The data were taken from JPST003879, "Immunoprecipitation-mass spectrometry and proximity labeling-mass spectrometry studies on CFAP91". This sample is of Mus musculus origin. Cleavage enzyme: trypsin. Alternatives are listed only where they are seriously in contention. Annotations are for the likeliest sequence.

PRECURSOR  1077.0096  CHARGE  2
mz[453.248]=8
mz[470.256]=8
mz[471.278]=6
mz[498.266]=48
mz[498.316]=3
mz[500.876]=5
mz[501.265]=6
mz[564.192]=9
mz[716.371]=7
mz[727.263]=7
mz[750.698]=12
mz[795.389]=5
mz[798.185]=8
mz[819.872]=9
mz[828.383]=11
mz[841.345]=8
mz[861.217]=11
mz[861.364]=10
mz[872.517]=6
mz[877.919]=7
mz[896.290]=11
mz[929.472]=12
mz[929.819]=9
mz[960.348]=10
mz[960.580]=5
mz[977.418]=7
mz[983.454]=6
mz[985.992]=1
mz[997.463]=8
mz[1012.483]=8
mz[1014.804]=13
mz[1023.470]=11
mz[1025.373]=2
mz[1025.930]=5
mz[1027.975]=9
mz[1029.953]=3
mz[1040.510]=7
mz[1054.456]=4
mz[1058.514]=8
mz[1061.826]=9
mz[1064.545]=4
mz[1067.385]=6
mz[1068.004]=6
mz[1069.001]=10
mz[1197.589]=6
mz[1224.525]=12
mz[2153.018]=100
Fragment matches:
716.371 → y6
929.472 → y8 +VN
1058.514 → y9 +E
828.383 → y15^2
877.919 → y16^2 +V
498.266 → b4
795.389 → b7 +PAE
1224.525 → b11
1040.510 → y9-H2O
819.872 → y15-NH3^2
983.454 → y18-NH3^2
1068.004 → precursor-H2O^2
2153.018 → precursor
Best candidate: [Carbamidomethyl]-INNVPAEGENEVNNELANR (40%); alternatively none of these (60%)
Precursor neutral mass: 2152.005 Da